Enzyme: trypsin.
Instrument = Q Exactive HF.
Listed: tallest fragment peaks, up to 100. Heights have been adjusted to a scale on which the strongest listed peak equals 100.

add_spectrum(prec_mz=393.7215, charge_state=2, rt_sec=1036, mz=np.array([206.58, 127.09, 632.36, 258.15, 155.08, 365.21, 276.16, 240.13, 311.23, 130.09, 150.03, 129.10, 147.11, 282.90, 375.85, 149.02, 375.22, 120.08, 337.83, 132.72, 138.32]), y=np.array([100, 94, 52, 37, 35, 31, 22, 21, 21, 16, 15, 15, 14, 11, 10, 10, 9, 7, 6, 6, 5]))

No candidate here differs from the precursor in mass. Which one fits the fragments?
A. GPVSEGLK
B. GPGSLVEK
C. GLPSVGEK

The answer is B, GPGSLVEK. Matching the b and y ions to the spectrum gives 4 for A, 6 for B and 3 for C.

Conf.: 99%
Annotated peaks: 127.09 [a2], 129.10 [y1-H2O], 130.09 [y1-NH3], 147.11 [y1], 155.08 [b2], 258.15 [y2-H2O], 276.16 [y2], 365.21 [y7²⁺], 375.22 [y3], 632.36 [y6]